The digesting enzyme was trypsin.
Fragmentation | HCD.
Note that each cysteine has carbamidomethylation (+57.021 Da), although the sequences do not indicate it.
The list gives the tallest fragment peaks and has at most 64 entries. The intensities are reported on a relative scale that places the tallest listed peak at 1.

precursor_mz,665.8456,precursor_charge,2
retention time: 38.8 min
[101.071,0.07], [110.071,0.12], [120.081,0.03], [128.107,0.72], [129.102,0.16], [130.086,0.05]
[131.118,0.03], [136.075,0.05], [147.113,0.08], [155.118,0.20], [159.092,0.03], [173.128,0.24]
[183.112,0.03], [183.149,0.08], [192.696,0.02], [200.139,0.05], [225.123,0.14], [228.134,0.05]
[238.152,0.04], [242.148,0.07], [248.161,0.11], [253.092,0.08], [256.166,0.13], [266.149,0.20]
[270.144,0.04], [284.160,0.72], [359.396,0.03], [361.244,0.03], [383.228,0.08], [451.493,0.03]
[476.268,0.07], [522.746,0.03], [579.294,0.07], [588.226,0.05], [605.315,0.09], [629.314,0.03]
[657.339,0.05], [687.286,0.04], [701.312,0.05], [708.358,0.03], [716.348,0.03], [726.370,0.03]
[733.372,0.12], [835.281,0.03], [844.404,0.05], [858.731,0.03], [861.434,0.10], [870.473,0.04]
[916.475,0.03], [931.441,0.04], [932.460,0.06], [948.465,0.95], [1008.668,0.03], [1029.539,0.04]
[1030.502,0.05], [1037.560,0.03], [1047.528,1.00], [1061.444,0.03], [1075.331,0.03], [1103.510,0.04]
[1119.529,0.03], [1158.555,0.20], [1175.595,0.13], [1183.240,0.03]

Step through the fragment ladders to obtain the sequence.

Precursor record: m/z 665.8456 | charge 2+ | neutral mass 1329.677 Da.

From a start of water plus a proton (19.018), the y ions read from the C-terminal end:
y1 147.113: +128.095 = K
y2 248.161: +101.048 = T
y3 361.244: +113.083 = L/I
y4 476.268: +115.024 = D
y5 605.315: +129.047 = E
y6 733.372: +128.057 = Q
y7 861.434: +128.062 = Q
y8 948.465: +87.031 = S
y9 1047.528: +99.063 = V
y10 1175.595: +128.067 = Q
The gap from the last y ion to the whole peptide (MH+) is 155.09, which corresponds to L/I with the terminal +42.01

b series, reading in from the N-terminus, initial value a proton (1.007):
b? 284.160: +283.153 = a gap, left open
b? 383.228: +99.068 = V
b? 726.370: +343.142 = a gap, left open

Match = [Acetyl]-LQVSQQEDITK, mass (calc.) = 1329.678 Da. The masses do not tell L from I, so that choice is not read from the ladders.

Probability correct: 99%
Marked peaks: 101.071 = immonium Q, 128.107 = a1, 129.102 = y1-H2O, 130.086 = y1-NH3, 147.113 = y1, 200.139 = internal QV-CO, 228.134 = internal QV, 248.161 = y2, 256.166 = a2, 266.149 = b2-H2O, 284.160 = b2, 361.244 = y3, 383.228 = b3, 476.268 = y4, 579.294 = y10-H2O^2+, 605.315 = y5, 657.339 = precursor-NH3^2+, 708.358 = b6-H2O, 716.348 = y6-NH3, 726.370 = b6, 733.372 = y6, 844.404 = y7-NH3, 861.434 = y7, 931.441 = y8-NH3, 948.465 = y8, 1030.502 = y9-NH3, 1047.528 = y9, 1158.555 = y10-NH3, 1175.595 = y10